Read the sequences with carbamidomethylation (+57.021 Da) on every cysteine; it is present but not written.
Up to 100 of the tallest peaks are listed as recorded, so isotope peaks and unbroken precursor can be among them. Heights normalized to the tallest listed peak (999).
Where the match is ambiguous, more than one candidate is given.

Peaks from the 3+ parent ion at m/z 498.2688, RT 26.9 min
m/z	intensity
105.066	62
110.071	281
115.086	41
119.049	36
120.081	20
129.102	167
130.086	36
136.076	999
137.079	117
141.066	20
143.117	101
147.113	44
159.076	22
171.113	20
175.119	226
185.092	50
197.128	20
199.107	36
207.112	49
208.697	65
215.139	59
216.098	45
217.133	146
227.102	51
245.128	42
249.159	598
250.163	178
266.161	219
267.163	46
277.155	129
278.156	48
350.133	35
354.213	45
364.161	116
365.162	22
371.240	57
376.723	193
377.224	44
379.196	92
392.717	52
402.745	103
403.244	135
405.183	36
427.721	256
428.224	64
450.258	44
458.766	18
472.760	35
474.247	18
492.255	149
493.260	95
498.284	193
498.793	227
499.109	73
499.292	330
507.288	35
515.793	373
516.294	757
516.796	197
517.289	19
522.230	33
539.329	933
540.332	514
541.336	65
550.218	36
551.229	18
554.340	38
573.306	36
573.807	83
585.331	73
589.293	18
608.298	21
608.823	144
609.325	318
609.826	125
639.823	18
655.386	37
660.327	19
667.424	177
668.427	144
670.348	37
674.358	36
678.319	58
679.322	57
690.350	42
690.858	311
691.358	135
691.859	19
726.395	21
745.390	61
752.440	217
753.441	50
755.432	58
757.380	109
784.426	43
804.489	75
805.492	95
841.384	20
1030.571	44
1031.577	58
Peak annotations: y_1+ 175.119, y_3+ 371.240, y_5+ 539.329, y_6+ 667.424, y_7+ 804.489, y_7++ 402.745, y_9+ 1030.571, y_9++ 515.793, y_10++ 573.306, y_11++ 608.823, y_12++ 690.350, b_2+ 277.155, y_3-NH3+ 354.213, a_2+ 249.159, internal-PV 197.128, internal-PE-CO 199.107, internal-PE 227.102, internal-HK 266.161, internal-YAD 350.133, internal-PEH 364.161, internal-PEHK 492.255, immonium H 110.071, immonium Y 136.076, immonium Y isotope 137.079, a_2+ isotope 250.163, internal-HK isotope 267.163, b_2+ isotope 278.156, internal-PEH isotope 365.162, internal-PEHK isotope 493.260, y_5+ isotope 540.332, y_5+ 2nd isotope 541.336, y_6+ isotope 668.427
Assignment: LYADPEHKPAPVR - 99%
PTMs: none
Theoretical neutral mass: 1491.7834 Da
Backbone bonds with an ion: 9 of 12
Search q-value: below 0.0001
Protein match: Coenzyme F420-dependent N5,N10-methenyltetrahydromethanopterin reductase (RAM_47445, A0A9R0UFI4)
Position in protein: 122-134
Measured neutral mass: 1491.785 Da
Order not shown by the fragments: P5-E6, P9-A10, P11-V12

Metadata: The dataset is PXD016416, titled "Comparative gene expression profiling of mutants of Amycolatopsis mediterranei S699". organism=Amycolatopsis mediterranei S699. Experimental condition: material: cells. Proteolysis: trypsin. Run on Q Exactive.